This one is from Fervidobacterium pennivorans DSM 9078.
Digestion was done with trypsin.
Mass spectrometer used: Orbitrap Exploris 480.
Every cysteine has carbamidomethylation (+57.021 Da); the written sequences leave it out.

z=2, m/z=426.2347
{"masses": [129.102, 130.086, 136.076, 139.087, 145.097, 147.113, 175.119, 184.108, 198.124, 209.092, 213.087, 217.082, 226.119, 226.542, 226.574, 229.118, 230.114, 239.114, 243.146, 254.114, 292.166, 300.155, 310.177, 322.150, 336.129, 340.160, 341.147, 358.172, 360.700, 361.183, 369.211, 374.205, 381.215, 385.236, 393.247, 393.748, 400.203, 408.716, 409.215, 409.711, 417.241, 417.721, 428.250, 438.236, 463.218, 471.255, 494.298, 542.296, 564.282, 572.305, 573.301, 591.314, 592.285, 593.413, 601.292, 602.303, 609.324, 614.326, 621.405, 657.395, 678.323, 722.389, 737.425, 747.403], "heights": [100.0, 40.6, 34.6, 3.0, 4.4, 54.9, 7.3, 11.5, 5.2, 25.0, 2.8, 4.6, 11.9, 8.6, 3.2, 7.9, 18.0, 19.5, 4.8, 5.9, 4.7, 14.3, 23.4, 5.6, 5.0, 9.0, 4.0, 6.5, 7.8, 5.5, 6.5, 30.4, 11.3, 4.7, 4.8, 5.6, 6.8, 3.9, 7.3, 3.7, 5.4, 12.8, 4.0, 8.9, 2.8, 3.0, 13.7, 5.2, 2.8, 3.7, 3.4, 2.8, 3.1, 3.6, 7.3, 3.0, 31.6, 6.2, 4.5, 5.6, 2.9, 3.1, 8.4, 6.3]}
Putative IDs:
- NKDLAYK 0.99
PTMs: none; Molecular formula: C38H62N10O12; Theoretical neutral mass: 850.4549 Da; Error: -0.0 ppm; Bond coverage: 6 of 6; Residues the ladder does not order: none
Fragment matches:
129.10 y1-H2O
130.09 y1-NH3
136.08 imm(Y)
147.11 y1
226.12 b2-NH3
229.12 int(DL)
243.15 b2
292.17 y2-H2O
300.16 int(DLA)
310.18 y2
340.16 b3-H2O
341.15 b3-NH3
358.17 b3
360.70 y6-NH3 2+
369.21 y6 2+
381.22 y3
417.72 precursor-NH3 2+
428.25 int(KDLA)
463.22 int(DLAY)
471.26 b4
494.30 y4
542.30 b5
591.31 y5-H2O
609.32 y5
737.43 y6